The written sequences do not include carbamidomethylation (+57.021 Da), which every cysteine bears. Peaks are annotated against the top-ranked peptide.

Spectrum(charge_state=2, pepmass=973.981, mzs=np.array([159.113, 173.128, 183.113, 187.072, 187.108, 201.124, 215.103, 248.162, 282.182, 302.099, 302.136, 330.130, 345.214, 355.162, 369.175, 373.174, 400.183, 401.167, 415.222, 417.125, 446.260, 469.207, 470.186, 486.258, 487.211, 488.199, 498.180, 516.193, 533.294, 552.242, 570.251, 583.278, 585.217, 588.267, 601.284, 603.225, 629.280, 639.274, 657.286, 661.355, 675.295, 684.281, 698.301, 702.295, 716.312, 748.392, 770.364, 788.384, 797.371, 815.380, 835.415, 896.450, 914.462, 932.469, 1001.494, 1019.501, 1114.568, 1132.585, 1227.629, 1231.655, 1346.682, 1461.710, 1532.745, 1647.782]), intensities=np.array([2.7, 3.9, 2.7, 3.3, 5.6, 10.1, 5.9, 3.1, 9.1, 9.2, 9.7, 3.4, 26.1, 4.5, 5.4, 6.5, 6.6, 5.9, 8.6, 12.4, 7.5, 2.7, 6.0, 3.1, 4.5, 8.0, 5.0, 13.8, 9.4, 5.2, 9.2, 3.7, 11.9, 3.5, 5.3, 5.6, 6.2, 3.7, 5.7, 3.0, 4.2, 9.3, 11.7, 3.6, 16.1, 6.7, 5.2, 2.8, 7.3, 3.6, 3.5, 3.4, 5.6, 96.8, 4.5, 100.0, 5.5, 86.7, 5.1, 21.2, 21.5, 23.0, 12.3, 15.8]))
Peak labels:
248.16 y2 +TK
345.21 y3 +P
446.26 y4 +T
533.29 y5 +S
661.36 y6 +Q
748.39 y7 +S
835.42 y8 +S
932.47 y9 +P
1019.50 y10 +S
1132.59 y11 +L
1231.66 y12 +V
1346.68 y13 +D
1461.71 y14 +D
1532.75 y15 +A
1647.78 y16 +D
201.12 b2 +LS
415.22 b4 +VD
486.26 b5 +A
601.28 b6 +D
716.31 b7 +D
815.38 b8 +V
914.46 y9-H2O
1001.49 y10-H2O
1114.57 y11-H2O
183.11 b2-H2O
282.18 b3-H2O
583.28 b6-H2O
698.30 b7-H2O
797.37 b8-H2O
173.13 a2
159.11 internal SV-CO
187.07 internal DA
187.11 internal SV
215.10 internal VD
302.10 internal DAD
302.14 internal SVD
330.13 internal DDV
373.17 internal SVDA
400.18 internal PSSQ
401.17 internal VDAD
417.13 internal DADD
588.27 internal PSSQST
Call: LSVDADDVLSPSSQSTPTK
Confidence: firm
Runners-up: n/a
Mods: none
Calculated mass: 1945.9480 Da
Intensity explained: 82%
Backbone bonds with an ion: 16 of 18
Precursor neutral mass: 1945.947 Da
Order taken from the database: L1-S2, T18-K19

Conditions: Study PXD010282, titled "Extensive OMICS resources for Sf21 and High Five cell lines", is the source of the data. Species listed for the study: Spodoptera frugiperda and Trichoplusia ni. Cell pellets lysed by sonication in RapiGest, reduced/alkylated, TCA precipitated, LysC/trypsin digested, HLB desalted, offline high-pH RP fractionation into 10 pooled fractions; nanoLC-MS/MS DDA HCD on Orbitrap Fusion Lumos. The protease used was trypsin. The peak lists were processed by MaxQuant, which moves fragments of known charge to their 1+ m/z.